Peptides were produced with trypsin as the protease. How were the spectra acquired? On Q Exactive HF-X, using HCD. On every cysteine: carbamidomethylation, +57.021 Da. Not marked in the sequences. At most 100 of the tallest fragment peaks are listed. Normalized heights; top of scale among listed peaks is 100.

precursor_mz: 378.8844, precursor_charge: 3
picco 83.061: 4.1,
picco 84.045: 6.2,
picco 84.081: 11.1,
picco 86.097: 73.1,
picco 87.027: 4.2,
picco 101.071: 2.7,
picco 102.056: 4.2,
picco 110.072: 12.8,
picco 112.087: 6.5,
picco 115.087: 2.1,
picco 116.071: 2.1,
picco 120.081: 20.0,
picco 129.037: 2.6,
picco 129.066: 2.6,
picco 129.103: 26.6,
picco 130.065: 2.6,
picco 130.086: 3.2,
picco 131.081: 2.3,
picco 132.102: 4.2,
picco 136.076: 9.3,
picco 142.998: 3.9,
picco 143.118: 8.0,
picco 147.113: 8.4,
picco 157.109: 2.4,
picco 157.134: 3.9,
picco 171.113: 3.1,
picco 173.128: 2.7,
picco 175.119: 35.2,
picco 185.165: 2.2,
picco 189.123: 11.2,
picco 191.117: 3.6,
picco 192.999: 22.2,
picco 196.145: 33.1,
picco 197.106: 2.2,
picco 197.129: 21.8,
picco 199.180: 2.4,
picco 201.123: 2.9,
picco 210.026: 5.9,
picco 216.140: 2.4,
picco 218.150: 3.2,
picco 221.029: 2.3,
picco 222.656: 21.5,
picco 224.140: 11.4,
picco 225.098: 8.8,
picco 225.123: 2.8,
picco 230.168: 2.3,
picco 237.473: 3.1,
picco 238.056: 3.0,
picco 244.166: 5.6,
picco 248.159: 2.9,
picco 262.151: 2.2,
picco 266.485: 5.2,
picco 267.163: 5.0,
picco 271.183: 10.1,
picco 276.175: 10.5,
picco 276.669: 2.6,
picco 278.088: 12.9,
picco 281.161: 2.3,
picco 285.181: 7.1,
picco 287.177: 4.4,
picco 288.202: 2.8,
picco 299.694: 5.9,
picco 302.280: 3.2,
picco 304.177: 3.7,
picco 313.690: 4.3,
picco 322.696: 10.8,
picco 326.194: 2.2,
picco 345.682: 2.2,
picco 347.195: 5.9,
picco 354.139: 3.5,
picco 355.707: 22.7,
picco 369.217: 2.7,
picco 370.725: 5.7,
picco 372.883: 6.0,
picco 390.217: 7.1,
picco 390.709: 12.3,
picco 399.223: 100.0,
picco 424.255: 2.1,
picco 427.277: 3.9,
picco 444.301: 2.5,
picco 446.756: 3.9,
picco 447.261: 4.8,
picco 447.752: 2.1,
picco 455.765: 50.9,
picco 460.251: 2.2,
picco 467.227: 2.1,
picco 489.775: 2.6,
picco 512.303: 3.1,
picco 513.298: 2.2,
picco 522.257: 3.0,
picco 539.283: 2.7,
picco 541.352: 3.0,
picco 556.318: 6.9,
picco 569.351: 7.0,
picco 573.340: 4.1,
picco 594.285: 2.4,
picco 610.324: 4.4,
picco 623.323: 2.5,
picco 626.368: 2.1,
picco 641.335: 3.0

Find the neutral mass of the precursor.
Result 1133.631 Da; calc: (m/z − 1.00728) × 3.

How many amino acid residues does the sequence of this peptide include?
The peptide has 9 residues.

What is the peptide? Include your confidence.
(-17.03)-QLISHEIRR, 99%

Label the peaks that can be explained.
* 175.12 = y1
* 444.30 = y3
* 222.66 = y3(2+)
* 287.18 = y4(2+)
* 355.71 = y5(2+)
* 399.22 = y6(2+)
* 266.49 = y6(3+)
* 455.77 = y7(2+)
* 304.18 = y7(3+)
* 512.30 = y8(2+)
* 225.12 = b2
* 157.11 = y1-18
* 427.28 = y3-17
* 556.32 = y4-17
* 347.20 = y5-17(2+)
* 390.22 = y6-18(2+)
* 390.71 = y6-17(2+)
* 446.76 = y7-18(2+)
* 84.05 = a1
* 197.13 = a2
* 372.88 = precursor-18(3+)
* 173.13 = internal IS-28
* 197.11 = internal SH-28
* 201.12 = internal IS
* 225.10 = internal SH
* 354.14 = internal SHE
* 467.23 = internal ISHE
* 86.10 = immonium L/I
* 101.07 = immonium Q
* 102.06 = immonium E
* 110.07 = immonium H
* 112.09 = immonium R-17